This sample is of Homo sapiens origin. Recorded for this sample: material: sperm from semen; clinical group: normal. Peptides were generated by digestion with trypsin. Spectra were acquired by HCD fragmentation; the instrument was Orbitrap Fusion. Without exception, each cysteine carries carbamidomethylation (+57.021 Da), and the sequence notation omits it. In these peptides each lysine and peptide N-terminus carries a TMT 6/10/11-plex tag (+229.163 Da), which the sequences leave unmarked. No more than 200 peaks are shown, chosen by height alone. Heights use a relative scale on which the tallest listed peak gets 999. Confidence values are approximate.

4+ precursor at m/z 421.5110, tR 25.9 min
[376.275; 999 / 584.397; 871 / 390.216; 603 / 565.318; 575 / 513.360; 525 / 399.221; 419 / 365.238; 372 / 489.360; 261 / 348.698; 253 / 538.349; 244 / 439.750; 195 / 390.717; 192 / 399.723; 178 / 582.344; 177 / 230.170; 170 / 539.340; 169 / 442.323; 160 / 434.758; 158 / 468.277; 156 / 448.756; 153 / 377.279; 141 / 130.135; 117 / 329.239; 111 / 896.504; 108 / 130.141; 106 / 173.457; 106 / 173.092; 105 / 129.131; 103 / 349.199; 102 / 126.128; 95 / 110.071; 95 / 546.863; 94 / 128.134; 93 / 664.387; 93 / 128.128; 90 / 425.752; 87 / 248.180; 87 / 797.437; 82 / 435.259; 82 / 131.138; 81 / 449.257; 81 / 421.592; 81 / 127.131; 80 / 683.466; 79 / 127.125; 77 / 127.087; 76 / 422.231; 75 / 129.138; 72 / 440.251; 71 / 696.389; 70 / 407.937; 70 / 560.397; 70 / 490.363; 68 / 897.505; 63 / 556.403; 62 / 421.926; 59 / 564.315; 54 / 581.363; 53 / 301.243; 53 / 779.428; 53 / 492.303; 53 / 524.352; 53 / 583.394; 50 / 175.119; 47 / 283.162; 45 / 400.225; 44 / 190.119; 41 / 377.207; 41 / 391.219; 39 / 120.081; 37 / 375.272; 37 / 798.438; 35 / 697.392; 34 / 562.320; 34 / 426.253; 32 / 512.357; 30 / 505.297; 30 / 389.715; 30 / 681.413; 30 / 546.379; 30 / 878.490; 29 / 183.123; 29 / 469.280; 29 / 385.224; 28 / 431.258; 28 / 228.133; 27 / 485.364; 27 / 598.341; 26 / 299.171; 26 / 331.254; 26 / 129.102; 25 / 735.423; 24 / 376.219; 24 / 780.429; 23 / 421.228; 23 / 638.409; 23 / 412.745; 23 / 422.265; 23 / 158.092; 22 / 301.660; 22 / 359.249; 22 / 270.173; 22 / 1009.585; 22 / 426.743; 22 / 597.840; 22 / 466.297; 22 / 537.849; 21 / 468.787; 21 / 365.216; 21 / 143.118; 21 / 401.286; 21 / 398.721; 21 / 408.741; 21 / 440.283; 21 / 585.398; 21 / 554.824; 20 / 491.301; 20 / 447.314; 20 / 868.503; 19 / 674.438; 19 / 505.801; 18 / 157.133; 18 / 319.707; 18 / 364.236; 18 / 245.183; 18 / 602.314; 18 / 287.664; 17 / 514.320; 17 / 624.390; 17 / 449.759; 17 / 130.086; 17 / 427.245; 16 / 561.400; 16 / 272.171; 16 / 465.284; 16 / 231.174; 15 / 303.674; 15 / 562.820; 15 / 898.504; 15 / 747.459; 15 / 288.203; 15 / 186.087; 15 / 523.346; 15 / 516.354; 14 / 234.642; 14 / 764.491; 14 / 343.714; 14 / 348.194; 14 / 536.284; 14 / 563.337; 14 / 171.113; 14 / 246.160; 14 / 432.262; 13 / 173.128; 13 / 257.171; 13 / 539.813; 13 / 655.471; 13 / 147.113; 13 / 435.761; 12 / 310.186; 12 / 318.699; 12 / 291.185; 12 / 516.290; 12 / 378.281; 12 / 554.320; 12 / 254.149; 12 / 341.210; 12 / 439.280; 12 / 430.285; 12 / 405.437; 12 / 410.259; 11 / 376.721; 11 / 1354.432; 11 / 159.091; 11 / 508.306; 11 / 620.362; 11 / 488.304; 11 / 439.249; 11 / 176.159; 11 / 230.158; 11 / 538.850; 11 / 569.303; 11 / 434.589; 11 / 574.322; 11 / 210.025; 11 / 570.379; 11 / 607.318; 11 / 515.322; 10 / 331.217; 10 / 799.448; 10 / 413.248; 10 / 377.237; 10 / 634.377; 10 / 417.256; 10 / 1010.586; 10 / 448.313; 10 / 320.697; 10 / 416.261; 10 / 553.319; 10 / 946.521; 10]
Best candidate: THIDTVINALK (99%)
Chemical formula: C70[13C]8H133N17[15N]2O21; Calculated monoisotopic mass: 1682.0133 Da; Explained intensity: 47%; Protein match: AP-2 complex subunit alpha-1 (AP2A1, O95782); Residues: 368-378; Protein's organism: Homo sapiens; Neutral mass: 1682.015 Da; Residues the ladder does not order: none
Ion assignments: 376.275 y1, 489.360 y2, 245.183 y2^2+, 560.397 y3, 674.438 y4, 331.217 b1, 468.277 b2, 234.642 b2^2+, 581.363 b3, 291.185 b3^2+, 696.389 b4, 348.698 b4^2+, 797.437 b5, 399.221 b5^2+, 896.504 b6, 448.756 b6^2+, 1009.585 b7, 505.297 b7^2+, 562.320 b8^2+, 597.840 b9^2+, 359.249 y1-NH3, 779.428 b5-H2O, 390.216 b5-H2O^2+, 878.490 b6-H2O, 439.750 b6-H2O^2+, 553.319 b8-H2O^2+, 440.283 a2, 868.503 a6, 417.256 prec-NH3^4+, 299.171 int(INA), 110.071 Imm-H, 230.170 tag ion, 126.128 tag reporter, 127.125 tag reporter, 127.131 tag reporter, 128.128 tag reporter, 128.134 tag reporter, 129.131 tag reporter, 129.138 tag reporter, 130.135 tag reporter, 130.141 tag reporter, 131.138 tag reporter, 231.174 tag ion isotope, 349.199 b4^2+ isotope, 390.717 b5-H2O^2+ isotope, 391.219 b5-H2O^2+ 2nd isotope, 399.723 b5^2+ isotope, 400.225 b5^2+ 2nd isotope, 440.251 b6-H2O^2+ isotope, 449.257 b6^2+ isotope, 449.759 b6^2+ 2nd isotope, 469.280 b2 isotope, 490.363 y2 isotope, 505.801 b7^2+ isotope, 561.400 y3 isotope, 562.820 b8^2+ isotope, 598.341 b9^2+ isotope, 697.392 b4 isotope, 780.429 b5-H2O isotope, 798.438 b5 isotope, 799.448 b5 2nd isotope, 897.505 b6 isotope, 898.504 b6 2nd isotope, 1010.586 b7 isotope